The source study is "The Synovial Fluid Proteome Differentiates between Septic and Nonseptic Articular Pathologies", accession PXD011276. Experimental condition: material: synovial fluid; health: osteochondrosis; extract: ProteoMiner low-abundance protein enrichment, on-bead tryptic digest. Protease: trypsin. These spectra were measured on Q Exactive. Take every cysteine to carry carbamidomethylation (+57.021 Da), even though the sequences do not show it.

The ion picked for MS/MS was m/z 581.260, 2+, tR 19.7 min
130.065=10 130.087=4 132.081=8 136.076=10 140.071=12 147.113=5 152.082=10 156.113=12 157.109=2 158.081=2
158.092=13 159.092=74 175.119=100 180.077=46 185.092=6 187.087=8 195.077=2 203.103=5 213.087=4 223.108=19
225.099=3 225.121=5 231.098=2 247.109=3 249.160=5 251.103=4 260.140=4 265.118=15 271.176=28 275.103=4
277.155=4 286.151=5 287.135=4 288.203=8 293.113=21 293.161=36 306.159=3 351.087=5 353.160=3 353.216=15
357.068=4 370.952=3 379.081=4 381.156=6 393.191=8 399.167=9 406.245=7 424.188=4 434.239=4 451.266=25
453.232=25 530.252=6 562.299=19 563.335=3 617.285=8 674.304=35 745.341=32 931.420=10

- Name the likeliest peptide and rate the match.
  ETWAGSHSMR
P(correct): 99%

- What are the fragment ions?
  y1-H2O: 157.109
y1-NH3: 158.092
imm. W: 159.092
y1: 175.119
a2: 203.103
b2-H2O: 213.087
int. SH: 225.099
b2: 231.098
y2: 306.159
y3: 393.191
b3-H2O: 399.167
y4: 530.252
y5: 617.285
y6: 674.304
y7: 745.341
y8: 931.420